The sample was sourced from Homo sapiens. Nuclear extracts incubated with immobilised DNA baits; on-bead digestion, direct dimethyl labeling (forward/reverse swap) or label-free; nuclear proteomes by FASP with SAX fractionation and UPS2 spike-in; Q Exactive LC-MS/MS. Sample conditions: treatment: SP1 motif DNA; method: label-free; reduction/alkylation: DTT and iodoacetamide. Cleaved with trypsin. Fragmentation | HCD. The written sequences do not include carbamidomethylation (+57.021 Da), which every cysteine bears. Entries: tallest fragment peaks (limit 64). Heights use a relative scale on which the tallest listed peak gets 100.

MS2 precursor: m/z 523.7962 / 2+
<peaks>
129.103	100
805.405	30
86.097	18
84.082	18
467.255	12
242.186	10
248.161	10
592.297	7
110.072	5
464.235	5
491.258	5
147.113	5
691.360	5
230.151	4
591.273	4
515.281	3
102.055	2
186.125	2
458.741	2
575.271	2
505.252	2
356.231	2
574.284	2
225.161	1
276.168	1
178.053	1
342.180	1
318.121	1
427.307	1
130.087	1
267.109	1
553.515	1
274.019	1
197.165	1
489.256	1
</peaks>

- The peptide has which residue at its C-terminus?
  K = lysine.

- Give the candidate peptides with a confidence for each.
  {"LKNVQSETK": 0.99}

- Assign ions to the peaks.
  y1+ at 147.11, y2+ at 248.16, y4+ at 464.24, y5+ at 592.30, y6+ at 691.36, y7+ at 805.41, y8++ at 467.26, b2+ at 242.19, b3+ at 356.23, y1-H2O+ at 129.10, y1-NH3+ at 130.09, y2-H2O+ at 230.15, y5-H2O+ at 574.28, y5-NH3+ at 575.27, y8-NH3++ at 458.74, b2-NH3+ at 225.16, precursor-NH3++ at 515.28, NVQ internal at 342.18, imm(K-NH3) at 84.08, imm(L/I) at 86.10, imm(E) at 102.06

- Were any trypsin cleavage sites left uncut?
  n = 1; after K2.

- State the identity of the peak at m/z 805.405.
  The peak at m/z 805.405 is assigned to y7+, which represents the last 7 residues (NVQSETK), charge 1+.